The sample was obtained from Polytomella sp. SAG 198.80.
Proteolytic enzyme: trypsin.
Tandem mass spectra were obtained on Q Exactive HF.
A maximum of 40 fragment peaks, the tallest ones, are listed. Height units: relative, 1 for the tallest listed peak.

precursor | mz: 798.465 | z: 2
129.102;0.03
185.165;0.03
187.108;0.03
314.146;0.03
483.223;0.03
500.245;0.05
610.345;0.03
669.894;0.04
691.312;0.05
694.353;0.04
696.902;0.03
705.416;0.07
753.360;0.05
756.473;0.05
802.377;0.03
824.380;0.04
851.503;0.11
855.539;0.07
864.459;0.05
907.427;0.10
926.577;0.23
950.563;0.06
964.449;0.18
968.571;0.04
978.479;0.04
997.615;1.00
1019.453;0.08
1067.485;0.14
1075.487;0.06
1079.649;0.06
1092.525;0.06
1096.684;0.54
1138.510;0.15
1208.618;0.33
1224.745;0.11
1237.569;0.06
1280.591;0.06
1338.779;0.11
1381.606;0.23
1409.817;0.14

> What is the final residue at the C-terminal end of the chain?
K, lysine.

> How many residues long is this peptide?
Peptide length = 15 residues.

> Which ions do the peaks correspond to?
756.473 = y6, 855.539 = y7 +V, 926.577 = y8 +A, 997.615 = y9 +A, 1096.684 = y10 +V, 1224.745 = y11 +Q, 1338.779 = y12 +N, 669.894 = y12++, 1409.817 = y13 +A, 705.416 = y13++, 187.108 = b2 +SV, 500.245 = b5 +ANQ, 129.102 = y1-H2O, 1079.649 = y10-NH3, 696.902 = y13-NH3++, 483.223 = b5-NH3, 314.146 = internal-ANQ

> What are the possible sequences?
SVANQVAAVRPDLKK
Reliability: almost certain

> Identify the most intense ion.
The peak at m/z 997.615 is the ion y9, which here means the last 9 residues (AAVRPDLKK), charge 1+.

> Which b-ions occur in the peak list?
b2 and b5.